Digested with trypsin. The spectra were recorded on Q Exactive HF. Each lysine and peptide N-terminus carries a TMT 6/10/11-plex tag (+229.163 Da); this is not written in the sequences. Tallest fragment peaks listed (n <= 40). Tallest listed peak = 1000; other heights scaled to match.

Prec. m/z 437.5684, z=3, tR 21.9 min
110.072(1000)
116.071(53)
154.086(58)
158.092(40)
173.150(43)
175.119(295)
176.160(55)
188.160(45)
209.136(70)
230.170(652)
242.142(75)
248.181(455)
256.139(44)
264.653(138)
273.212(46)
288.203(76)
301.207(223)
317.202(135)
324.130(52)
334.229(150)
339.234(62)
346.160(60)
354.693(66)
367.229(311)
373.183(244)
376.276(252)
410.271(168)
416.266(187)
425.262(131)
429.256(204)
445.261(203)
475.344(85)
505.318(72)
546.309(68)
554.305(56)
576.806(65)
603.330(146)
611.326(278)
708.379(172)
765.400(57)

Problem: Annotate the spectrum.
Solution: 110.072 is imm H, 158.092 is y1-17, 175.119 is y1, 230.170 is cleaved tag, 288.203 is y2, 317.202 is b1, 324.130 is GEH internal, 354.693 is y6^2+, 425.262 is y3, 445.261 is b2, 546.309 is b3, 554.305 is y4, 603.330 is b4, 611.326 is y5, 708.379 is y6, 765.400 is y7

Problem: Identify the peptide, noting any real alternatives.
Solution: SQTGPGEHLR [very strong]

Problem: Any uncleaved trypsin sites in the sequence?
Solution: No, none.

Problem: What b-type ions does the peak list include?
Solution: b1, b2, b3 and b4.

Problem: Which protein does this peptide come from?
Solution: Thrombospondin-4 (THBS4, F7E0P3), residues 841 to 850.